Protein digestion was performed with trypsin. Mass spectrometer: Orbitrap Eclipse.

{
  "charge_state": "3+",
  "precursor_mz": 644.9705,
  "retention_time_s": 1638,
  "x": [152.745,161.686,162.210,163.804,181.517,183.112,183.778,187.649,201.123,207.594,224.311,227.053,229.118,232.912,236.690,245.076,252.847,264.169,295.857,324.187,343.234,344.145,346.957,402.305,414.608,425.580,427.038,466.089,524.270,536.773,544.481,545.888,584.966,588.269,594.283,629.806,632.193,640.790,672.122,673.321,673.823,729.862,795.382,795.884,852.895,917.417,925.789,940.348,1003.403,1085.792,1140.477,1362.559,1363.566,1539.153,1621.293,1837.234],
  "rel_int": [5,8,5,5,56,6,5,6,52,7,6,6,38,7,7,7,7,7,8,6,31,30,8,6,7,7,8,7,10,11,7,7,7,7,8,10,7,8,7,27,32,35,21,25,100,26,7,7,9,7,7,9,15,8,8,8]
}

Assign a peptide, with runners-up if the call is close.
VEDMLSADTDNQRDPVK (near certain)

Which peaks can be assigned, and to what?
{"a2": 201.123, "b2": 229.118, "int. ED": 245.076, "y3": 343.234, "b3": 344.145, "y9++": 536.773, "b5": 588.269, "y10++": 594.283, "y11++": 629.806, "y12++": 673.321, "y12++ M+1": 673.823, "y13++": 729.862, "y14++": 795.382, "y14++ M+1": 795.884, "y15++": 852.895, "y16++": 917.417}

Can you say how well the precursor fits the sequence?
We calculate m/z 644.9704, so the error is +0.1 ppm.

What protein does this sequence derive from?
Uncharacterized protein (CHLRE_11g468900v5, A0A2K3D867), residues 103 to 119.

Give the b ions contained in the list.
b2, b3 and b5.